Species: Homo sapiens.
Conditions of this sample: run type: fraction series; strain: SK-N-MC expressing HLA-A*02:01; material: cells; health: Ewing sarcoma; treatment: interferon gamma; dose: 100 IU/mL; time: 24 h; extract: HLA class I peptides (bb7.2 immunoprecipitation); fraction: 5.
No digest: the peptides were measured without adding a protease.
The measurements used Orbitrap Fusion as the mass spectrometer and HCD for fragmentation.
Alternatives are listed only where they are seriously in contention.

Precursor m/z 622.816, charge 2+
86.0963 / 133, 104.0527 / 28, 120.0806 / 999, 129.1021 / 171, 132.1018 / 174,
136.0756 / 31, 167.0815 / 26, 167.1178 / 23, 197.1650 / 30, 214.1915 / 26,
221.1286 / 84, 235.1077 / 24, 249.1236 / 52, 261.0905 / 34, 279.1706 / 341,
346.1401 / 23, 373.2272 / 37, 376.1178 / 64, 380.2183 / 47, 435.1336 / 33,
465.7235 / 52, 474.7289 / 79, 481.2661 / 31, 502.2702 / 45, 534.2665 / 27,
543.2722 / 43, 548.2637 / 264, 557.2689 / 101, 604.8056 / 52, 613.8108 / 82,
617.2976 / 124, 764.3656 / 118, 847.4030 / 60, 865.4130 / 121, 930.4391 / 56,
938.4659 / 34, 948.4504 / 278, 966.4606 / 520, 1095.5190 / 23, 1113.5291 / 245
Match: KIMEDFTTFL - 99%
PTMs: none
Formula: C58H89N11O17S
Monoisotopic mass: 1243.6159 Da
Intensity explained: 88%
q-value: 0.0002
Taxon: Homo sapiens
Residues the ladder does not order: K1-M3
Annotated peaks:
86.0963,L/I immonium
104.0527,M immonium
120.0806,F immonium
132.1018,y1
214.1915,a2
221.1286,internal-FT-CO
249.1236,internal-FT
261.0905,internal-ME
279.1706,y2
373.2272,b3
376.1178,internal-MED
380.2183,y3
474.7289,b8-H2O++
481.2661,y4
502.2702,b4
548.2637,b9-H2O++
557.2689,b9++
613.8108,p-H2O++
617.2976,b5
764.3656,b6
847.4030,b7-H2O
865.4130,b7
938.4659,a8
948.4504,b8-H2O
966.4606,b8
1095.5190,b9-H2O
1113.5291,b9